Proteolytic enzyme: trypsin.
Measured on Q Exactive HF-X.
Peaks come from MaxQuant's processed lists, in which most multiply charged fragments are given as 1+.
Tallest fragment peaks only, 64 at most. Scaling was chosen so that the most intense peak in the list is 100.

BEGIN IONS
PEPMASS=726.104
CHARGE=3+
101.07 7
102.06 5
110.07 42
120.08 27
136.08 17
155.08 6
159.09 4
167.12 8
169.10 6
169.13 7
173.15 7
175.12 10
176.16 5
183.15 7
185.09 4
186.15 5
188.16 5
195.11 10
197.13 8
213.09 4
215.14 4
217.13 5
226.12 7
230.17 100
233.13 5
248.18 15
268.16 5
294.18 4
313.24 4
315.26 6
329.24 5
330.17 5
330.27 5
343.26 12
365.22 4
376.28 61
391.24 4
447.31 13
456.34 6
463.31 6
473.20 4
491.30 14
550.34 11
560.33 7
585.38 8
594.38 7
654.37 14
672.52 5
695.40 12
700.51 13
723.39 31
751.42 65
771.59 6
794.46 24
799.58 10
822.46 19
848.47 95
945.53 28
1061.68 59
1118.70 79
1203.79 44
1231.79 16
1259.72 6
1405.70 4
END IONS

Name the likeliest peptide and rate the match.
(tmt)-LK(tmt)VFDGIPPPYDK(tmt) (confidence 99%)

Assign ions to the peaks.
ion	m/z
whole tag	230.17
y5	848.47
b6	1118.70
y4	751.42
y1	376.28
b5	1061.68
a7	1203.79
y6	945.53
imm(F)	120.08
imm(Y)	136.08
b7	1231.79
y2	491.30
y3	654.37
b2	700.51
b1	343.26
PP internal	195.11
b3	799.58
PP-CO internal	167.12
a3	771.59
a1	315.26
GIP internal	268.16
a2	672.52
GIPP internal	365.22
PPYD internal	473.20

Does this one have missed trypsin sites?
1 altogether: after K2.